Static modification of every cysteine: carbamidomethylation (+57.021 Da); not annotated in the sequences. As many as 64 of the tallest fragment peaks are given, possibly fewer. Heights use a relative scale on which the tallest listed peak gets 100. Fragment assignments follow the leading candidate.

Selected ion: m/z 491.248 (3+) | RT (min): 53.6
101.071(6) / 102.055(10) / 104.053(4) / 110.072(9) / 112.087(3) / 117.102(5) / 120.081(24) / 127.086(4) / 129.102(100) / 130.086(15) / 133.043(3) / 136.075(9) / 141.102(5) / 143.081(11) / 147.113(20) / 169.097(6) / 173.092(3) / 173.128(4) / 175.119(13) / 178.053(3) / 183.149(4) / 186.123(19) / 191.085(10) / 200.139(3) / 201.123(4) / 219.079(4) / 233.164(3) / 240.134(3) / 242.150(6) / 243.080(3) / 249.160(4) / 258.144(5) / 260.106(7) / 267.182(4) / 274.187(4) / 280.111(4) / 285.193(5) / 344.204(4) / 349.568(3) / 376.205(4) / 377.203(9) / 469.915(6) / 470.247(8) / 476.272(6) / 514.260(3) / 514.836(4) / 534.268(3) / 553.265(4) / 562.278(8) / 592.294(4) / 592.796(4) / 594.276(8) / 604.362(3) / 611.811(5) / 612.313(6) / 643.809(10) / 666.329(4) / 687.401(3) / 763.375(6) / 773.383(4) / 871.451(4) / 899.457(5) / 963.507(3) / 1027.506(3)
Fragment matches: 102.055 = immonium E, 104.053 = immonium M, 120.081 = immonium F, 129.102 = y_1-H2O, 130.086 = y_1-NH3, 133.043 = immonium C(cam), 147.113 = y_1, 169.097 = b_2-NH3, 186.123 = b_2, 258.144 = y_2-H2O, 267.182 = b_3-H2O, 285.193 = b_3, 344.204 = y_6-CH4SO²⁺, 376.205 = y_6²⁺, 377.203 = y_3, 469.915 = precursor-CH4SO³⁺, 470.247 = precursor-CH4SO³⁺+i, 476.272 = y_4, 514.260 = y_8²⁺, 562.278 = y_9-CH4SO²⁺, 592.294 = b_5, 594.276 = y_9²⁺, 604.362 = y_5, 611.811 = y_10-CH4SO²⁺, 612.313 = y_10-CH4SO²⁺+i, 643.809 = y_10²⁺, 687.401 = y_6-CH4SO, 1027.506 = y_8
Best candidate: GKVCFEM[Oxidation]KVTEK (confidence 99%)
Molecular formula: C63H106N16O20S2
Protein match: Heterogeneous nuclear ribonucleoprotein U (HNRNPU, Q00839)
Location: 332-343
Species: Homo sapiens
Residues the ladder does not order: G1-K2, T10-E11

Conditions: The sample material stems from Homo sapiens. Experimental condition: strain: primary erythroid progenitor (CFU-E) cells; material: whole cell lysate; clinical group: healthy donor; treatment: unstimulated, growth factor deprived; method: label-free LC-MS/MS, Q Exactive. Proteolytic enzyme: trypsin. MS/MS fragmentation: HCD.